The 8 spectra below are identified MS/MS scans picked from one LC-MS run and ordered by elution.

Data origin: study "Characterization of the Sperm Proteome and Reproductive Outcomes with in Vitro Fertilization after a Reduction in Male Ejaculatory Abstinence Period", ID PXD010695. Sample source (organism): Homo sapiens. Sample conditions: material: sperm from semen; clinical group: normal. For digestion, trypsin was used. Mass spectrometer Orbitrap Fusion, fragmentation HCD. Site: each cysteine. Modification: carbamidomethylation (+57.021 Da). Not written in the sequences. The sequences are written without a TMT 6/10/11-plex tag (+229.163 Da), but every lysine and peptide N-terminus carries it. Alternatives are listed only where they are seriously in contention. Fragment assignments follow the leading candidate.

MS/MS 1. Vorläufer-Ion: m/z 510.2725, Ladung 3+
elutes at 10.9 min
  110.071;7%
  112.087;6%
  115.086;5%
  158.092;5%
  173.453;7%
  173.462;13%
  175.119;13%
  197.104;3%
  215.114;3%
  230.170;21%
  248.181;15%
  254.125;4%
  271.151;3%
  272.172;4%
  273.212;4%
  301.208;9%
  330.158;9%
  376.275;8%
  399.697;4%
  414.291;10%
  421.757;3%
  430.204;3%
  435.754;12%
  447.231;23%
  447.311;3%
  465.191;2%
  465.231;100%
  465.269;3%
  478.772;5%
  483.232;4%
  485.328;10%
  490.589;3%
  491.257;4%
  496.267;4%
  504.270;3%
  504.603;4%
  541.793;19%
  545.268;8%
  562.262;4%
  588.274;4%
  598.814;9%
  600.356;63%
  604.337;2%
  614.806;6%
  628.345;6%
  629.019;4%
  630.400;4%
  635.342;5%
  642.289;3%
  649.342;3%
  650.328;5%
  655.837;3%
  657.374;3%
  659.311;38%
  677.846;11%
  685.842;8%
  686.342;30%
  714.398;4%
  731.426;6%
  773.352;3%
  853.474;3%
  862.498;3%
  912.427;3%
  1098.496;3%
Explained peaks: [(175.119, "y1"), (447.231, "y4"), (562.262, "y5"), (659.311, "y6"), (330.158, "y6^2"), (465.231, "y9^2"), (614.806, "y12^2"), (301.208, "b1"), (414.291, "b2"), (485.328, "b3"), (600.356, "b4"), (657.374, "b5"), (714.398, "b6"), (435.754, "b7^2"), (541.793, "b9^2"), (598.814, "b10^2"), (649.342, "b11^2"), (677.846, "b12^2"), (158.092, "y1-NH3"), (215.114, "y2-NH3"), (430.204, "y4-NH3"), (642.289, "y6-NH3"), (399.697, "y7-NH3^2"), (912.427, "y9-NH3"), (1098.496, "y11-NH3"), (853.474, "b7-NH3"), (273.212, "a1"), (504.270, "precursor-H2O^3"), (271.151, "internal-GGR"), (483.232, "internal-RPDN"), (112.087, "immonium R-NH3"), (230.170, "tag ion"), (504.603, "precursor-H2O^3 iso1")]
Suggested sequence: ALADGGRPDNTGR
ID confidence: 99%

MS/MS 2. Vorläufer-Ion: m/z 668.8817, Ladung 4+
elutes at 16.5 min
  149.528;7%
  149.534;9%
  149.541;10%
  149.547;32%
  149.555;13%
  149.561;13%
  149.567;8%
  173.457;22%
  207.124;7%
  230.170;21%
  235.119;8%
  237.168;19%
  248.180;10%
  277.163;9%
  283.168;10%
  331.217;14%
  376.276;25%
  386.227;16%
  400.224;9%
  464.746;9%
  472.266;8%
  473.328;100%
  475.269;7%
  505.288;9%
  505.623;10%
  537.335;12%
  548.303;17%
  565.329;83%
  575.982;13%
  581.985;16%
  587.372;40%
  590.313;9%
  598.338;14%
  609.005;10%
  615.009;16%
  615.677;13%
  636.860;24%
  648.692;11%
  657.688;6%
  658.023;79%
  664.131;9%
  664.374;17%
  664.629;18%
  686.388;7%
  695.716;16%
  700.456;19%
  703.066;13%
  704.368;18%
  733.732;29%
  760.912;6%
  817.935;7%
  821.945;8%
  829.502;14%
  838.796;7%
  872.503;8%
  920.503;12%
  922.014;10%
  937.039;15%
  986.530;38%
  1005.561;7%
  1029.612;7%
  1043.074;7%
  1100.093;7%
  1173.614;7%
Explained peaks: [(376.276, "y1"), (473.328, "y2"), (237.168, "y2^2"), (587.372, "y3"), (700.456, "y4"), (829.502, "y5"), (1029.612, "y7"), (937.039, "y12^2"), (1005.561, "y13^2"), (703.066, "y14^3"), (331.217, "b1"), (565.329, "b3"), (283.168, "b3^2"), (400.224, "b5^2"), (464.746, "b6^2"), (472.266, "b8^3"), (505.288, "b9^3"), (821.945, "b10^2"), (548.303, "b10^3"), (581.985, "b11^3"), (922.014, "b12^2"), (615.009, "b12^3"), (986.530, "b13^2"), (658.023, "b13^3"), (1043.074, "b14^2"), (695.716, "b14^3"), (1100.093, "b15^2"), (733.732, "b15^3"), (537.335, "a3"), (664.131, "precursor-H2O^4"), (664.374, "precursor-NH3^4"), (207.124, "internal-PH-CO"), (235.119, "internal-PH"), (230.170, "tag ion"), (505.623, "b9^3 iso1"), (664.629, "precursor-NH3^4 iso1")]
Suggested sequence: TPHPHEEKVETVEINPK isolated at M+1
ID confidence: 99%

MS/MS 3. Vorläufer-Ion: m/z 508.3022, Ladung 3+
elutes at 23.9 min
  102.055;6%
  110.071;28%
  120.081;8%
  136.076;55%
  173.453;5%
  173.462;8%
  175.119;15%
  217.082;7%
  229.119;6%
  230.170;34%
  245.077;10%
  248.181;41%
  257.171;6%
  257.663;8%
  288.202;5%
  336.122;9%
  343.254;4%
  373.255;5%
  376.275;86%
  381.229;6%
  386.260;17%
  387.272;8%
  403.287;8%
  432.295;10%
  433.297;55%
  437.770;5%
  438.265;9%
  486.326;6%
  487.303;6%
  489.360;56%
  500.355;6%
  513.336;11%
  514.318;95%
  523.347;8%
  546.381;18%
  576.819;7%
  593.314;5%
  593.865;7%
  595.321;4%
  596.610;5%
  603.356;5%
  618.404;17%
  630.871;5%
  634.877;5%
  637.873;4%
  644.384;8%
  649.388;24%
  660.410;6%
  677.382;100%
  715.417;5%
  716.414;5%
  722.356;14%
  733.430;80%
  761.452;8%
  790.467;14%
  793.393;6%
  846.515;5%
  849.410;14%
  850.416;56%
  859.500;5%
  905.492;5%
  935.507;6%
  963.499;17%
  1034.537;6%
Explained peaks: [(376.275, "y1"), (489.360, "y2"), (618.404, "y3"), (733.430, "y4"), (846.515, "y5"), (386.260, "b2"), (514.318, "b3"), (677.382, "b4"), (790.467, "b5"), (905.492, "b6"), (1034.537, "b7"), (715.417, "y4-H2O"), (486.326, "a3"), (649.388, "a4"), (217.082, "internal-N[Deamidated]E-CO"), (229.119, "internal-LN[Deamidated]"), (245.077, "internal-N[Deamidated]E"), (102.055, "immonium E"), (136.076, "immonium Y"), (230.170, "tag ion")]
Suggested sequence: GVQYLN[Deamidated]EIK
ID confidence: 99%

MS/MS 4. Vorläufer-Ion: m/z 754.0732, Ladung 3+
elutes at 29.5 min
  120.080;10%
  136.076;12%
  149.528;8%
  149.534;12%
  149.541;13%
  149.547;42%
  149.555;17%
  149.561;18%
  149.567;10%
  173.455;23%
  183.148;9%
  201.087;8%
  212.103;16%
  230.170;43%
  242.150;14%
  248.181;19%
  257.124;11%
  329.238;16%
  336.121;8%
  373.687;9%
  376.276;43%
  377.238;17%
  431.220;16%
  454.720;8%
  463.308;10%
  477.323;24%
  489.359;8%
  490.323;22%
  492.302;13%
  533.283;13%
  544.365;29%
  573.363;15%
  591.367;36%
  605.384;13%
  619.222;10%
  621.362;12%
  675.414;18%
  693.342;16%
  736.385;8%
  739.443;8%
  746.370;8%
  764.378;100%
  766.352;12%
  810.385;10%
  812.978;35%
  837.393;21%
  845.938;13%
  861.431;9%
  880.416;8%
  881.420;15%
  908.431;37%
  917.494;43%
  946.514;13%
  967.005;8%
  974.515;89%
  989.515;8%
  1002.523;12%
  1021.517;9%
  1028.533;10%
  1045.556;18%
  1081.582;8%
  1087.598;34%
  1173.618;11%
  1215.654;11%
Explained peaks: [(376.276, "y1"), (477.323, "y2"), (591.367, "y3"), (917.494, "y5"), (1045.556, "y6"), (1173.618, "y7"), (693.342, "b4"), (764.378, "b5"), (861.431, "b6"), (974.515, "b7"), (1087.598, "b8"), (1215.654, "b9"), (1028.533, "y6-NH3"), (746.370, "b5-H2O"), (736.385, "a5"), (946.514, "a7"), (136.076, "immonium Y"), (230.170, "tag ion")]
Suggested sequence: W[Dioxidation]TGSAPILQQYYNTK
ID confidence: 85%
Next best: another sequence or form [15%]

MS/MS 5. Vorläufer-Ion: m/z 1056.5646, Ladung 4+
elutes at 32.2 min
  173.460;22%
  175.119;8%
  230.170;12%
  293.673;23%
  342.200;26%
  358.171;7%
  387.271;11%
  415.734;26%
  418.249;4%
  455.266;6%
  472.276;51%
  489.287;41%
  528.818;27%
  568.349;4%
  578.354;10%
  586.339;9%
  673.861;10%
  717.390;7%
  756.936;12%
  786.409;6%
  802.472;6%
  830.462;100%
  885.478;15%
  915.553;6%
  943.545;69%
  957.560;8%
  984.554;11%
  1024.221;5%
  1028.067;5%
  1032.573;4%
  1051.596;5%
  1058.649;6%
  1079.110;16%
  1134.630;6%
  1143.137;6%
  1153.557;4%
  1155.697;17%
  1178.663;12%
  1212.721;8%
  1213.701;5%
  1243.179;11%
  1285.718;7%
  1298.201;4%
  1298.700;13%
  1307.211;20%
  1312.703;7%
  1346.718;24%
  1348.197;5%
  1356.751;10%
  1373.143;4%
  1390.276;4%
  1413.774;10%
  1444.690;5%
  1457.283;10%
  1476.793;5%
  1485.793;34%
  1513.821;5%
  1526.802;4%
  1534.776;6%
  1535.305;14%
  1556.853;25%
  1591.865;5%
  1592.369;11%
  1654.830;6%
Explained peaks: [(175.119, "y1"), (387.271, "y3"), (717.390, "y6"), (1153.557, "y10"), (1444.690, "y13"), (1654.830, "y15"), (1534.776, "y26^2"), (418.249, "b2"), (489.287, "b3"), (586.339, "b4"), (830.462, "b6"), (943.545, "b7"), (1155.697, "b9"), (1212.721, "b10"), (1390.276, "b22^2"), (786.409, "y7-H3PO4"), (885.478, "y8-H3PO4"), (984.554, "y9-H3PO4"), (1346.718, "y13-H3PO4"), (673.861, "y13-H3PO4^2"), (1556.853, "y15-H3PO4"), (957.560, "y16-H3PO4^2"), (1079.110, "y18-H3PO4^2"), (1143.137, "y19-H3PO4^2"), (1178.663, "y20-H3PO4^2"), (1243.179, "y21-H3PO4^2"), (1307.211, "y22-H3PO4^2"), (1356.751, "y23-H3PO4^2"), (1457.283, "y25-H3PO4^2"), (1485.793, "y26-H3PO4^2"), (1591.865, "y28-H3PO4^2"), (915.553, "a7"), (358.171, "internal-VGSN"), (455.266, "internal-PPFI"), (568.349, "internal-PPFIL"), (230.170, "tag ion"), (1592.369, "y28-H3PO4^2 iso1")]
Suggested sequence: TSAPPFILVGSNVQEAQGWKPLPGHAVVS[Phospho]QSDVLR
ID confidence: 90%
Next best: TSAPPFILVGSNVQEAQGWKPLPGHAVVSQS[Phospho]DVLR [5%]
The peaks do not settle the modification site.

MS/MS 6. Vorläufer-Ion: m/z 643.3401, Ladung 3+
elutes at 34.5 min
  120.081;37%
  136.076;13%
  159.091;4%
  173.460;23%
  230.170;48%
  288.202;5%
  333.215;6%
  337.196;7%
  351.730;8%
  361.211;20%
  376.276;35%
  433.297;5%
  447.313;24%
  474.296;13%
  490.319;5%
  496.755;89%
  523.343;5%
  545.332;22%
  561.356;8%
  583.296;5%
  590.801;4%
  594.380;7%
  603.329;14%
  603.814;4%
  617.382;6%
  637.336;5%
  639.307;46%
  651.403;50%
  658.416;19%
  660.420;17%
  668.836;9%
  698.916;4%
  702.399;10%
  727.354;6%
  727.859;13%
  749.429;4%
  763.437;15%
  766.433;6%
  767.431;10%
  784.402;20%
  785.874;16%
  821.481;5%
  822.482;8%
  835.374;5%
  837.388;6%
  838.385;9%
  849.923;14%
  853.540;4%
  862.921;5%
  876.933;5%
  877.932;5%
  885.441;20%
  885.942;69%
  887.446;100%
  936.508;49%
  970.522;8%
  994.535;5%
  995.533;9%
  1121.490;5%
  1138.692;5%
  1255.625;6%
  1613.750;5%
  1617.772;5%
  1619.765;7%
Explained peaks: [(376.276, "y1"), (447.313, "y2"), (594.380, "y3"), (651.403, "y4"), (496.755, "y7^2"), (727.859, "y11^2"), (784.402, "y12^2"), (361.211, "b1"), (474.296, "b2"), (545.332, "b3"), (658.416, "b4"), (821.481, "b5"), (936.508, "b6"), (333.215, "a1"), (637.336, "precursor-H2O^3"), (120.081, "immonium F"), (136.076, "immonium Y"), (230.170, "tag ion")]
Suggested sequence: MLAIYDGFDGFAK plus a sodium ion in place of a proton (+21.982 Da), site not determined
ID confidence: 90%

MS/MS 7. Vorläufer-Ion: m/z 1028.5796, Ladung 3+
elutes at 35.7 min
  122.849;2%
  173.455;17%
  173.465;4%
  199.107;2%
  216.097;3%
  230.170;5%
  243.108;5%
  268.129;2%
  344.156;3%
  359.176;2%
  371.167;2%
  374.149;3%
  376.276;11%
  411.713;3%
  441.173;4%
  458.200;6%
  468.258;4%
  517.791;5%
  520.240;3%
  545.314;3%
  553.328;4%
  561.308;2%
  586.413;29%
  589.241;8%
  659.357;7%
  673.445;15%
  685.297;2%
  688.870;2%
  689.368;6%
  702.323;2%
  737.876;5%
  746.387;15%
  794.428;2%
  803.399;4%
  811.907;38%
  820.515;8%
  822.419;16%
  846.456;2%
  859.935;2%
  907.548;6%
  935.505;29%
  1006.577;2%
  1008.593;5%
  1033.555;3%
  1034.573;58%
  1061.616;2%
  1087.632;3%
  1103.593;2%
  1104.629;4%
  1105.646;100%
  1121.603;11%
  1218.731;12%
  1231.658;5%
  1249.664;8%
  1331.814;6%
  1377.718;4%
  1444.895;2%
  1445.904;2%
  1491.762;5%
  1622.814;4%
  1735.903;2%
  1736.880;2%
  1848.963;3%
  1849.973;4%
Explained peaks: [(376.276, "y1"), (586.413, "y3"), (673.445, "y4"), (820.515, "y5"), (907.548, "y6"), (1008.593, "y7"), (1105.646, "y8"), (553.328, "y8^2"), (1218.731, "y9"), (1331.814, "y10"), (1444.895, "y11"), (545.314, "b3"), (659.357, "b4"), (822.419, "b5"), (935.505, "b6"), (1034.573, "b7"), (1121.603, "b8"), (1249.664, "b9"), (1377.718, "b10"), (1491.762, "b11"), (1087.632, "y8-H2O"), (1103.593, "b8-H2O"), (1231.658, "b9-H2O"), (794.428, "a5"), (1006.577, "a7"), (199.107, "internal-PT"), (216.097, "internal-SQ"), (243.108, "internal-QN"), (344.156, "internal-SQQ"), (371.167, "internal-QQN"), (458.200, "internal-SQQN"), (520.240, "internal-PTSFS"), (230.170, "tag ion"), (1445.904, "y11 iso1")]
Suggested sequence: ESVNYLVSQQNM[Oxidation]LLIPTSFSPLK isolated at M+1
ID confidence: 90%

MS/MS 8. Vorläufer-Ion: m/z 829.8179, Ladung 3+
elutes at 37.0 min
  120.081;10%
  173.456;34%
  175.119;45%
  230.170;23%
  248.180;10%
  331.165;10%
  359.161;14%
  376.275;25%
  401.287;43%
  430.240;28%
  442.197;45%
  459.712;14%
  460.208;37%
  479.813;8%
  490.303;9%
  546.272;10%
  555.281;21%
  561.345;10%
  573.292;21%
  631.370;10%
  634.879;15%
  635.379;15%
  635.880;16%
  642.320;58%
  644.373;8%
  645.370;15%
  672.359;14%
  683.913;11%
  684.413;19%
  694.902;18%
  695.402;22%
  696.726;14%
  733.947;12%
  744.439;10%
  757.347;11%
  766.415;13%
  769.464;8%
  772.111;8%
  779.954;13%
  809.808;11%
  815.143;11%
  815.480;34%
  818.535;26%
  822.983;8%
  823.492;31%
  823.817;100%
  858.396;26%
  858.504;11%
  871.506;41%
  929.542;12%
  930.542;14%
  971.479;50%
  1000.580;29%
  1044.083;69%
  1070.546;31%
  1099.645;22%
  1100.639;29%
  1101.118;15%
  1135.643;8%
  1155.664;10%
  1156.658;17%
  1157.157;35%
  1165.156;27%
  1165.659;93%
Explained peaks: [(175.119, "y1"), (401.287, "y3"), (644.373, "y5"), (858.504, "y7"), (929.542, "y8"), (1000.580, "y9"), (1099.645, "y10"), (490.303, "b4^2"), (645.370, "b6^2"), (694.902, "b7^2"), (744.439, "b8^2"), (779.954, "b9^2"), (815.480, "b10^2"), (1044.083, "b14^2"), (1157.157, "b16^2"), (823.817, "precursor-H2O^3"), (120.081, "immonium F"), (230.170, "tag ion"), (695.402, "b7^2 iso1"), (930.542, "y8 iso1"), (1100.639, "y10 iso1")]
Suggested sequence: LKQEYFVVAATLQDIIR and a sodium ion in place of a proton (+21.982 Da), position not fixed by the fragments
ID confidence: 90%